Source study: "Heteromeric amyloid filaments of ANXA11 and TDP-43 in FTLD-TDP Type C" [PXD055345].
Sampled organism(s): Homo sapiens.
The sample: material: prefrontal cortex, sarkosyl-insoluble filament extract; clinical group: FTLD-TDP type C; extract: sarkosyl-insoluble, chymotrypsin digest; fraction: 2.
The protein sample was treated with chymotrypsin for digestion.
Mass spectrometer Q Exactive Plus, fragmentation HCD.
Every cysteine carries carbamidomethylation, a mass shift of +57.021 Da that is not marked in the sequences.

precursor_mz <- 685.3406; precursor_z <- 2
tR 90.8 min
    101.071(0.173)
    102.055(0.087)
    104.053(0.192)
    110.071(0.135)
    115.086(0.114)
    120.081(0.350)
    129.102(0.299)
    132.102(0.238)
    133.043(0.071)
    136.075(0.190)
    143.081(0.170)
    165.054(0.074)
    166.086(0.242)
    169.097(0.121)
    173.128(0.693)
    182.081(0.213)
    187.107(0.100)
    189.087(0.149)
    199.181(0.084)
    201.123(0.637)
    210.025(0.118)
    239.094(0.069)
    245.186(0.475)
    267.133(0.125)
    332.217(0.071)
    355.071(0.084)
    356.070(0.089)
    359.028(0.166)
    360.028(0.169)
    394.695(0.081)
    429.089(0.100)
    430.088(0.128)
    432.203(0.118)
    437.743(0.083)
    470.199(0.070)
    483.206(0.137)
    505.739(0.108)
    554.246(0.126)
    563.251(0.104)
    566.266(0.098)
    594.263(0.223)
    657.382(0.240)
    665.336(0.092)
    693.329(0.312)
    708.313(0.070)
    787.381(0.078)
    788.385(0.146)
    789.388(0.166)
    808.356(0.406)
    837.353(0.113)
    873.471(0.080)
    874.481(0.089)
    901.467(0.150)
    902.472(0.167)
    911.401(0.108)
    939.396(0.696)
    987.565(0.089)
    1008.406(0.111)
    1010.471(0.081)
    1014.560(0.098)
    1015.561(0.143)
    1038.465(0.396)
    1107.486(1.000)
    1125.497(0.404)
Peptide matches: {"AAQEGHVDMVSLL": "99%"}
PTMs: none | Mass error: -3.0 ppm | Share of listed intensity explained: 59% | Bonds covered: 8 of 12 | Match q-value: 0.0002 | Organism: Homo sapiens | Order not shown by the fragments: Q3-H6
Annotated peaks:
* 1107.486 = b11-H2O
* 939.396 = b9
* 173.128 = int SL-CO
* 201.123 = int SL
* 245.186 = y2
* 808.356 = b8
* 1125.497 = b11
* 1038.465 = b10
* 693.329 = b7
* 132.102 = y1
* 594.263 = b6
* 104.053 = imm M
* 101.071 = imm Q
* 143.081 = b2
* 110.071 = imm H
* 554.246 = b11-H2O 2+
* 169.097 = int VS-H2O
* 115.086 = a2
* 911.401 = a9
* 563.251 = b11 2+
* 187.107 = int VS
* 566.266 = a6
* 665.336 = a7
* 102.055 = imm E
* 1010.471 = a10
* 332.217 = y3
* 470.199 = b9 2+